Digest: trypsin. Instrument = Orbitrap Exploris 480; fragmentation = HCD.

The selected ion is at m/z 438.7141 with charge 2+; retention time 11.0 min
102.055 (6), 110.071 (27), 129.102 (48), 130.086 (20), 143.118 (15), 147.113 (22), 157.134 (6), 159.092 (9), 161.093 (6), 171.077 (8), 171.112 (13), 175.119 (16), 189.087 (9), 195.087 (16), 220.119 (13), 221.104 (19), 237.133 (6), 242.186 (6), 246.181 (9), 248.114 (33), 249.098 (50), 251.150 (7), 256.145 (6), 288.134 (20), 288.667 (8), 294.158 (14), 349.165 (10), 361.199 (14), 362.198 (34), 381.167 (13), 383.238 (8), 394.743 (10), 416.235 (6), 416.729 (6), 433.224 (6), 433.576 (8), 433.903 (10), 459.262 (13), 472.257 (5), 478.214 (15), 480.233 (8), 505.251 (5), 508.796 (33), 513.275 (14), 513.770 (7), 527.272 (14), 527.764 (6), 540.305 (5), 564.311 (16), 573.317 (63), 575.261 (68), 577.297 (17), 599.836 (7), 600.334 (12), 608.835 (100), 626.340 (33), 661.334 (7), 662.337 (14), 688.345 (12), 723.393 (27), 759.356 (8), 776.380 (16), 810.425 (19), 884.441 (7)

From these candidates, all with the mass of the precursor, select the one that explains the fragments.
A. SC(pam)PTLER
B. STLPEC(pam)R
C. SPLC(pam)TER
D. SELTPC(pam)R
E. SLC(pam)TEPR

Final answer: B, STLPEC(pam)R. Matches among the b and y ions: 1 for A, 6 for B, 1 for C, 2 for D and 1 for E.

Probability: 90%
Peak assignments: 175.119 is y1, 349.165 is y2, 575.261 is y4, 288.134 is y4^2+, 688.345 is y5, 189.087 is b2, 171.077 is b2-H2O, 161.093 is a2, 102.055 is imm(E)